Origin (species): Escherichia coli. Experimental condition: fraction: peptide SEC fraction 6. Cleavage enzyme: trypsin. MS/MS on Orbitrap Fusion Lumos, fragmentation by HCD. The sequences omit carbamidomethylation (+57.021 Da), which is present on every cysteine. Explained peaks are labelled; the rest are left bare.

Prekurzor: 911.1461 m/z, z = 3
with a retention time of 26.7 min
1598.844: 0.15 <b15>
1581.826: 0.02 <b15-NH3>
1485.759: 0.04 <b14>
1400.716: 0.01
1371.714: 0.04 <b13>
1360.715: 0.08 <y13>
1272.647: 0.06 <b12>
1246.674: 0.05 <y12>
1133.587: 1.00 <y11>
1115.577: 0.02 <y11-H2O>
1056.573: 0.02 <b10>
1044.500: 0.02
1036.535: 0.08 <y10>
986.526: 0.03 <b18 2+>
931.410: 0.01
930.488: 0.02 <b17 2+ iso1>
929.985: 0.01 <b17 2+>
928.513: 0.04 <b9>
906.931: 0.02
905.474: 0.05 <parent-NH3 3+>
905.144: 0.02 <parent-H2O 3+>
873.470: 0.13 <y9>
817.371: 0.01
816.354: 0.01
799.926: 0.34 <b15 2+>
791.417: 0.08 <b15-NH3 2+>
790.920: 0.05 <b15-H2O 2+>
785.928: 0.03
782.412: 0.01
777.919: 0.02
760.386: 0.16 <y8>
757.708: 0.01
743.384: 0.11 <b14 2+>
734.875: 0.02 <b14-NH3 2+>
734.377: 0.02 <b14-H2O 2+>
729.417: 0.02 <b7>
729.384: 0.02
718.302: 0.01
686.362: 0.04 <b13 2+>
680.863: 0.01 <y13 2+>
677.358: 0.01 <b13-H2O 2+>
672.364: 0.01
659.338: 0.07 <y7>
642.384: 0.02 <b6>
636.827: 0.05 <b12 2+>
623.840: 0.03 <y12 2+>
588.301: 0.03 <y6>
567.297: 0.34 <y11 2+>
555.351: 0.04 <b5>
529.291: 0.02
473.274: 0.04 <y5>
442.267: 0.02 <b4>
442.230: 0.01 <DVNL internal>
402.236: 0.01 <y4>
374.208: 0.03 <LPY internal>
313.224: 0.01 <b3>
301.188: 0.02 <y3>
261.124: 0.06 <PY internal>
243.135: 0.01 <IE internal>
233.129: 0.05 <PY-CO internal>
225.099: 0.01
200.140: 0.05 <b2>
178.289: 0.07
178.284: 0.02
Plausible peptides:
1) AKIELSSAQQTDVNLPYITADATGPK, probability 0.99
Molecular formula: C119H195N31O42
Precursor mass error: +3.2 ppm
Matched intensity: 92%
Backbone bonds with an ion: 20 of 25
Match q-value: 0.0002
From protein: Chaperone protein DnaK (dnaK, P0A6Z0)
Protein's organism: Escherichia coli